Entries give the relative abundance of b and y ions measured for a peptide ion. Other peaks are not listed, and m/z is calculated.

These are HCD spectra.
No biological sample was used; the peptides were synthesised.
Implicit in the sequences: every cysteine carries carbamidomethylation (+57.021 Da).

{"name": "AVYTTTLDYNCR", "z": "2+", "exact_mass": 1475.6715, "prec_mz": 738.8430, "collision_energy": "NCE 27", "peak_list": [[171.113, 34, "b2"], [175.119, 5, "y1"], [334.176, 24, "b3"], [335.150, 7, "y2"], [420.687, 2, "y6(2+)"], [435.224, 18, "b4"], [449.193, 22, "y3"], [471.211, 2, "y7(2+)"], [521.735, 4, "y8(2+)"], [536.271, 3, "b5"], [572.259, 2, "y9(2+)"], [612.256, 48, "y4"], [637.319, 3, "b6"], [653.790, 14, "y10(2+)"], [727.283, 100, "y5"], [840.367, 72, "y6"], [865.430, 2, "b8"], [941.415, 95, "y7"], [1042.462, 91, "y8"], [1143.510, 80, "y9"], [1306.573, 37, "y10"]]}

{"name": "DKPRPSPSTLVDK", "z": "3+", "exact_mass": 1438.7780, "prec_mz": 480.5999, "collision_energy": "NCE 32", "peak_list": [[147.113, 10, "y1"], [244.129, 6, "b2"], [262.140, 16, "y2"], [361.208, 6, "y3"], [380.216, 2, "y7(2+)"], [474.292, 2, "y4"], [483.754, 3, "b9(2+)"], [540.296, 3, "b10(2+)"], [550.309, 1, "y10(2+)"], [575.340, 3, "y5"], [589.830, 6, "b11(2+)"], [598.835, 100, "y11(2+)"], [662.372, 2, "y6"], [759.425, 2, "y7"], [943.509, 3, "y9"], [966.500, 1, "b9"]]}

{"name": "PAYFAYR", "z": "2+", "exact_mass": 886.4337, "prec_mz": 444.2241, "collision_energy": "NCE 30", "peak_list": [[169.097, 46, "b2"], [175.119, 27, "y1"], [332.160, 8, "b3"], [338.182, 4, "y2"], [409.219, 18, "y3"], [556.288, 40, "y4"], [719.351, 100, "y5"], [790.388, 98, "y6"]]}

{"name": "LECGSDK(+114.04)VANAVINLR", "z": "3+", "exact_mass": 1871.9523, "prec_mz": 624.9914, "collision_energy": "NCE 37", "peak_list": [[175.119, 29, "y1"], [243.134, 40, "b2"], [288.203, 9, "y2"], [402.246, 25, "y3"], [403.165, 9, "b3"], [515.330, 85, "y4"], [614.398, 72, "y5"], [662.245, 13, "b6"], [685.436, 63, "y6"], [799.478, 74, "y7"], [870.516, 100, "y8"], [904.383, 8, "b7"], [969.584, 36, "y9"], [1211.722, 7, "y10"]]}

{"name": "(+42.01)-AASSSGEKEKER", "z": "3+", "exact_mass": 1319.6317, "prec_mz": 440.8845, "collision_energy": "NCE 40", "peak_list": [[175.119, 100, "y1"], [185.092, 25, "b2"], [304.162, 15, "y2"], [409.722, 13, "y6(2+)"], [432.257, 24, "y3"], [438.233, 24, "y7(2+)"], [481.749, 39, "y8(2+)"], [525.265, 40, "y9(2+)"], [561.299, 41, "y4"], [568.781, 26, "y10(2+)"], [689.394, 32, "y5"], [818.437, 14, "y6"], [875.458, 38, "y7"], [962.490, 18, "y8"]]}

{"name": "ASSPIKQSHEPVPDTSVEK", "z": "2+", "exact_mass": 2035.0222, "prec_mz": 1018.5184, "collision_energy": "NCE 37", "peak_list": [[147.113, 12, "y1"], [159.076, 10, "b2"], [276.155, 28, "y2"], [343.161, 15, "b4"], [375.224, 17, "y3"], [462.256, 26, "y4"], [533.270, 13, "b10(2+)"], [563.304, 48, "y5"], [631.330, 13, "b12(2+)"], [678.330, 21, "y6"], [712.399, 22, "b7"], [775.383, 100, "y7"], [790.899, 12, "y14(2+)"], [799.431, 11, "b8"], [936.490, 25, "b9"], [971.504, 42, "y9"], [1065.532, 37, "b10"], [1261.654, 35, "b12"], [1324.638, 13, "y12"]]}

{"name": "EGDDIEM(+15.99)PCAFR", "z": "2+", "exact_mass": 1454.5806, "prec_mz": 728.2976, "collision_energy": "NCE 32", "peak_list": [[175.119, 12, "y1"], [187.071, 2, "b2"], [302.098, 3, "b3"], [322.187, 8, "y2"], [393.224, 9, "y3"], [399.175, 2, "y6(2+)"], [417.125, 15, "b4"], [530.209, 3, "b5"], [553.255, 5, "y4"], [650.308, 100, "y5"], [659.252, 2, "b6"], [797.343, 26, "y6"], [926.386, 38, "y7"], [1039.470, 6, "y8"], [1154.497, 3, "y9"]]}

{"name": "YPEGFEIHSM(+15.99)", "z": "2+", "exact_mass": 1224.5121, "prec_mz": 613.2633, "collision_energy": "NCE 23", "peak_list": [[166.053, 8, "y1"], [253.085, 14, "y2"], [261.123, 13, "b2"], [390.166, 10, "b3"], [447.187, 2, "b4"], [483.205, 2, "y8(2+)"], [487.224, 3, "b8(2+)"], [503.228, 7, "y4"], [530.740, 7, "b9(2+)"], [531.732, 100, "y9(2+)"], [594.256, 3, "b5"], [632.271, 5, "y5"], [723.298, 4, "b6"], [779.339, 4, "y6"], [836.361, 22, "y7"], [965.403, 22, "y8"], [973.441, 10, "b8"], [1060.473, 4, "b9"], [1062.456, 7, "y9"]]}

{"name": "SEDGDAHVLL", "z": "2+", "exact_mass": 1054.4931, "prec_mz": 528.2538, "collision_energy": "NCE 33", "peak_list": [[132.102, 24, "y1"], [217.082, 100, "b2"], [245.186, 15, "y2"], [332.109, 13, "b3"], [356.630, 11, "b7(2+)"], [406.164, 6, "b8(2+)"], [481.313, 16, "y4"], [552.350, 9, "y5"], [667.377, 4, "y6"], [712.253, 21, "b7"], [724.399, 15, "y7"], [811.322, 15, "b8"], [839.426, 68, "y8"], [924.406, 6, "b9"]]}

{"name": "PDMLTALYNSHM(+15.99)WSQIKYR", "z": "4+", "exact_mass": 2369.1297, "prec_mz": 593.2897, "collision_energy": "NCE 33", "peak_list": [[175.119, 26, "y1"], [213.087, 100, "b2"], [290.184, 3, "y4(2+)"], [338.182, 16, "y2"], [344.127, 51, "b3"], [422.213, 3, "y9(3+)"], [457.212, 14, "b4"], [466.277, 36, "y3"], [543.593, 14, "y12(3+)"], [558.259, 3, "b5"], [564.287, 10, "y8(2+)"], [579.361, 21, "y4"], [581.287, 14, "y13(3+)"], [629.296, 25, "b6"], [632.816, 20, "y9(2+)"], [638.649, 9, "y15(3+)"], [676.332, 27, "y10(2+)"], [707.420, 13, "y5"], [733.354, 24, "y11(2+)"], [742.380, 13, "b7"], [794.452, 27, "y6"], [814.886, 53, "y12(2+)"], [871.428, 36, "y13(2+)"], [906.946, 34, "y14(2+)"], [957.470, 39, "y15(2+)"], [980.531, 27, "y7"], [1014.012, 3, "y16(2+)"], [1127.567, 9, "y8"]]}